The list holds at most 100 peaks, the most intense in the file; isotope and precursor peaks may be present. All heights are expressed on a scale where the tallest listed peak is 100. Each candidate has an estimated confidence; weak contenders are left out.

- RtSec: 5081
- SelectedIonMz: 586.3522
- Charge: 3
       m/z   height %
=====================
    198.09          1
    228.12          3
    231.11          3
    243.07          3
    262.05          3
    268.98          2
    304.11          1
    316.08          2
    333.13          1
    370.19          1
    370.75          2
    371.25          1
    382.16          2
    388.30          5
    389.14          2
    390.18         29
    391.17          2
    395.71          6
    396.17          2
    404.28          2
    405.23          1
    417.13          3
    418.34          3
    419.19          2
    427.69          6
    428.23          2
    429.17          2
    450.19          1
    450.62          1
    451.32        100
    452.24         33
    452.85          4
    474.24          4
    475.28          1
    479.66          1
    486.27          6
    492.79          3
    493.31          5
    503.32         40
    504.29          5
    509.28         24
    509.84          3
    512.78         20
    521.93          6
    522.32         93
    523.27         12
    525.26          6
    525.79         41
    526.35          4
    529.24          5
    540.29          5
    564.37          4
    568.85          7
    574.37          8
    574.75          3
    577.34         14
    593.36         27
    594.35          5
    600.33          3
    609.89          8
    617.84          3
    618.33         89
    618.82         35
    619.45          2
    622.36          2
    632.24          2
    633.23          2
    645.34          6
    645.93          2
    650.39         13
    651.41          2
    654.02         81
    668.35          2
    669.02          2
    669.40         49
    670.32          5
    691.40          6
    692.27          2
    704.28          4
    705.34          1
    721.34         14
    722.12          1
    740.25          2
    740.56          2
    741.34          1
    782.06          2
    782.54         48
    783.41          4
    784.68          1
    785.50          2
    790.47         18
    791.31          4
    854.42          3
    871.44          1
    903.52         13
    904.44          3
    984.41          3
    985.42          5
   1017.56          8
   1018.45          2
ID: (+304.21)-LSADVINFAAK(+304.21), confident, 99%
Error: -1.8 ppm; Bonds covered: 7 of 10; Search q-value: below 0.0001; From protein: Aspartate carbamoyltransferase (pyrB, A0A291Q455); Position in protein: 67-77; Organism: Streptomyces formicae; Observed mass: 1756.035 Da; Order taken from the database: L1-D4
Annotated peaks:
451.32  y1
522.32  y2
618.33  b9²⁺
654.02  b10²⁺
390.18  a1
593.36  y3
509.28  b7²⁺
790.47  b5
903.52  b6
523.27  y2 13C
1017.56  b7
691.40  b4
395.71  b5²⁺
427.69  y5²⁺
594.35  y3 13C
791.31  b5 13C
904.44  b6 13C
854.42  y5
740.56  y4
692.27  b4 13C
1018.45  b7 13C

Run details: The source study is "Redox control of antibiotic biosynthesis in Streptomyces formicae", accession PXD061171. Biological source: Streptomyces formicae. The sample: material: whole-cell biomass; medium: SFM agar; time: 5 days growth. enzyme=trypsin. How were the spectra acquired? On Orbitrap Eclipse, using CID. Fragment tolerance: 0.5 m/z.